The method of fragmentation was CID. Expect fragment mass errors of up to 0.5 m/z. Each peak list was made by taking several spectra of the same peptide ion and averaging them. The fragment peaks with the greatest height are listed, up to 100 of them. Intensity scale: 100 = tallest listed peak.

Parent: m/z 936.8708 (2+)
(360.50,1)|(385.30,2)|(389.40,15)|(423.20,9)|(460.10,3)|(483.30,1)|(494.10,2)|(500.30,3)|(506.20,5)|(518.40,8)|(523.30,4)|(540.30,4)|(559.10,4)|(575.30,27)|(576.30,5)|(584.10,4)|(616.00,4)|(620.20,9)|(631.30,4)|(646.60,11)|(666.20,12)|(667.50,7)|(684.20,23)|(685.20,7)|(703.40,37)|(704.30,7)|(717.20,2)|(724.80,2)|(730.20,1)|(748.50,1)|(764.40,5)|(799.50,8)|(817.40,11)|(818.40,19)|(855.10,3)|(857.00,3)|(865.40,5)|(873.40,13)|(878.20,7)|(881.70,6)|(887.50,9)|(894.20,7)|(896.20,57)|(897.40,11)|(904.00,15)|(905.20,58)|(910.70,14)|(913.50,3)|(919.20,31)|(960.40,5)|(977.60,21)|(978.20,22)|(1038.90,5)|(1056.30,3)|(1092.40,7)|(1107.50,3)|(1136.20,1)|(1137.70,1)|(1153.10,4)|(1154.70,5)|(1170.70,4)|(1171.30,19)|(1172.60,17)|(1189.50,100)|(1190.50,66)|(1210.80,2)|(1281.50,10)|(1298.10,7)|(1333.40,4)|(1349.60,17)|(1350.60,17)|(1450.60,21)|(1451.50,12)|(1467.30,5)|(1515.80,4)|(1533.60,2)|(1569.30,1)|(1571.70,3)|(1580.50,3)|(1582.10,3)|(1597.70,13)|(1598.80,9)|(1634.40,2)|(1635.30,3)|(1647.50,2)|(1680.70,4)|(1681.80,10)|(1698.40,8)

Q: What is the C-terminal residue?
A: The residue is arginine (R).

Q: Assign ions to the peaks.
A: 389.40 y3+ +TIR | 518.40 y4+ +E | 575.30 y5+ +G | 703.40 y7+ +GA | 817.40 y8+ +N | 977.60 y9+ +C[Carbamidomethyl] | 1092.40 y10+ +D | 1189.50 y11+ +P | 1349.60 y12+ +C[Carbamidomethyl] | 1450.60 y13+ +T | 1597.70 y14+ +M[Oxidation] | 423.20 b3+ +M[Oxidation]QM[Oxidation] | 684.20 b5+ +TC[Carbamidomethyl] | 896.20 b7+ +PD | 1056.30 b8+ +C[Carbamidomethyl] | 500.30 y4-H2O+ | 960.40 y9-NH3+ | 506.20 b4-H2O+ | 666.20 b5-H2O+ | 878.20 b7-H2O+ | 1680.70 b15-H2O+ | 576.30 y5+ iso1 | 685.20 b5+ iso1 | 704.30 y7+ iso1 | 1190.50 y11+ iso1 | 1350.60 y12+ iso1 | 1451.50 y13+ iso1 | 1598.80 y14+ iso1

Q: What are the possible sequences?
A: M[Oxidation]QM[Oxidation]TC[Carbamidomethyl]PDC[Carbamidomethyl]NGAGETIR
Conf.: confident

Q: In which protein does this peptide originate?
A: Mitochondrial protein import protein mas5 (mas5, O74752), residues 175 to 190.

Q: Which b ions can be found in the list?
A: b3, b5, b7 and b8.

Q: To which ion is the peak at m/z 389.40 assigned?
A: The peak at m/z 389.40 comes from y3+, that is, the last 3 residues (TIR), charge 1+.